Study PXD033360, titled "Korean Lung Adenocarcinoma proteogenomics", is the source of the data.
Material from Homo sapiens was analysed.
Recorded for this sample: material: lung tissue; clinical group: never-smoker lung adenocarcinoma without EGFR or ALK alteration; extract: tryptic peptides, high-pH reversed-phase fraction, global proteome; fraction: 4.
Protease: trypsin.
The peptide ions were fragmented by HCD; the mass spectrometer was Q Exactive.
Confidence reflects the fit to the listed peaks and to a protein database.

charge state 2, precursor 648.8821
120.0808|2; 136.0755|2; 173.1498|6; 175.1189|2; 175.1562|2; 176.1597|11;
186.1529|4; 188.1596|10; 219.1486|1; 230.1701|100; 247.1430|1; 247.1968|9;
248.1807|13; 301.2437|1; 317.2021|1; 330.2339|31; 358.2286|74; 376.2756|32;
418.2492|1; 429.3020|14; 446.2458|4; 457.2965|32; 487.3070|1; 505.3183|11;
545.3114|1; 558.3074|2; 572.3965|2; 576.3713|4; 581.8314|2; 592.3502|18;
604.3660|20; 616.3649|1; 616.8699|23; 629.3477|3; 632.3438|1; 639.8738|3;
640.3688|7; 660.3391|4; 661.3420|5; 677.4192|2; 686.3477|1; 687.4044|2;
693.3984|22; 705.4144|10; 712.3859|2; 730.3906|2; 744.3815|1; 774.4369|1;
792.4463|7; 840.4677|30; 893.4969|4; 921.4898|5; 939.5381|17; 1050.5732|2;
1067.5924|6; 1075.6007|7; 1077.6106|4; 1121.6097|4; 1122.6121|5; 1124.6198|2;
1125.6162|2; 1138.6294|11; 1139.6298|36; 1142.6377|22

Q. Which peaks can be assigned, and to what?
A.
* 230.1701 = whole tag
* 358.2286 = b1
* 376.2756 = y1
* 457.2965 = b2
* 330.2339 = a1
* 840.4677 = y5
* 693.3984 = y4
* 604.3660 = b3
* 592.3502 = y3
* 939.5381 = y6
* 429.3020 = a2
* 505.3183 = y2
* 705.4144 = b4
* 792.4463 = b5
* 640.3688 = parent-NH3²⁺
* 921.4898 = b6
* 576.3713 = a3
* 893.4969 = a6
* 639.8738 = parent-H2O²⁺
* 677.4192 = a4
* 687.4044 = b4-H2O
* 120.0808 = imm(F)
* 774.4369 = b5-H2O
* 247.1430 = internal VF
* 219.1486 = internal VF-CO
* 487.3070 = y2-H2O

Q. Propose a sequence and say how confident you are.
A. {"(tmt)-QVFTSEK(tmt)": "99%"}